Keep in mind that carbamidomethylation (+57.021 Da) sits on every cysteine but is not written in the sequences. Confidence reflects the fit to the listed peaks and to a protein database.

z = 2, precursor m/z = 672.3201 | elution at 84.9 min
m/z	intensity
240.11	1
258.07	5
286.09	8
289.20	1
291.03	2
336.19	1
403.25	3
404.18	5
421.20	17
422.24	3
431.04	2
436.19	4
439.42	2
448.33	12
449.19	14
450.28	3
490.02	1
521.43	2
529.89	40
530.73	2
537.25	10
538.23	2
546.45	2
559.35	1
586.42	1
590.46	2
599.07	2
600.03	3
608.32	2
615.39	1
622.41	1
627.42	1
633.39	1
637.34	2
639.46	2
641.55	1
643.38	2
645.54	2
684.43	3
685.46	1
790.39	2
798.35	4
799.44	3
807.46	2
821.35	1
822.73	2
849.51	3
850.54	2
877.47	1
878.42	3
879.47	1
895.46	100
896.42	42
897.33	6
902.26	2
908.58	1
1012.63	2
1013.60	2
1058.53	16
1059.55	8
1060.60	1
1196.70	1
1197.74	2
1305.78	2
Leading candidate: N[Deamidated]GIYPNFTFNR
Confidence: 0.95
PTMs: deamidation on N1
Calculated monoisotopic mass: 1342.6306 Da
Error: -3.7 ppm
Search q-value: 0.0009
From protein: PDxFFG protein (mhp165, Q601N7)
Position in protein: 748-758
Order taken from the database: N1-I3, N10-R11
Fragment matches:
  258.07 a3
  286.09 b3
  289.20 y2
  421.20 a4
  436.19 y3
  448.33 y7++
  449.19 b4
  450.28 b4 M+1
  529.89 y8++
  537.25 y4
  538.23 y4 M+1
  643.38 b6-NH3
  684.43 y5
  685.46 y5 M+1
  798.35 y6
  807.46 b7
  878.42 y7-NH3
  879.47 y7-NH3 M+1
  895.46 y7
  896.42 y7 M+1
  1058.53 y8
  1059.55 y8 M+1

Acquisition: Species in the dataset: Mesomycoplasma hyopneumoniae 232 and Mycoplasma feriruminatoris. Conditions of this sample: strain: 232; material: cells; medium: Hayflick medium without glucose with 0.5% sodium pyruvate; time: 48 h growth. Protease: trypsin. Spectra were acquired by CID fragmentation; the instrument was LTQ Orbitrap Velos. Fragment masses are of low resolution, good to about 0.5 m/z.